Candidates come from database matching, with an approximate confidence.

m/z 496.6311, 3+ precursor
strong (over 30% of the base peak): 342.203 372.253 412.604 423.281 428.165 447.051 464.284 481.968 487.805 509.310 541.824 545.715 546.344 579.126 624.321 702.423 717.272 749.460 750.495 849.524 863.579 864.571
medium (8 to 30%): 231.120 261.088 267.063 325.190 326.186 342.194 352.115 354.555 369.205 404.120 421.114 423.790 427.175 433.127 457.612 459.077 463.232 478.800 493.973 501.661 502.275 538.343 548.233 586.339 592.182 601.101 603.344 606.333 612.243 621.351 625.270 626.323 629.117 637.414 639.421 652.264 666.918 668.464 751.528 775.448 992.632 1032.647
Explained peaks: 372.253 [y3], 509.310 [y4], 637.414 [y5], 750.495 [y6], 863.579 [y7], 992.632 [y8], 546.344 [y9^2], 423.790 [y7-NH3^2], 487.805 [y8-H2O^2], 342.203 [int LVE]
Top hit: (-17.03)-QTALVELLKHKPK, secure, 99%
Mods: cyclisation to pyroglutamate on the N-terminus
Elemental formula: C69H118N18O18
Error: -10.5 ppm
Backbone bonds with an ion: 7 of 12
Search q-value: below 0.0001
Residues the ladder does not order: Q1-L4, K11-K13

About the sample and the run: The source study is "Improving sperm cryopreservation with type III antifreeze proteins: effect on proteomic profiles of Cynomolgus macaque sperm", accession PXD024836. Experimental condition: organism: Macaca fascicularis; material: sperm. The proteins underwent trypsin digestion. MS/MS acquired on timsTOF Pro.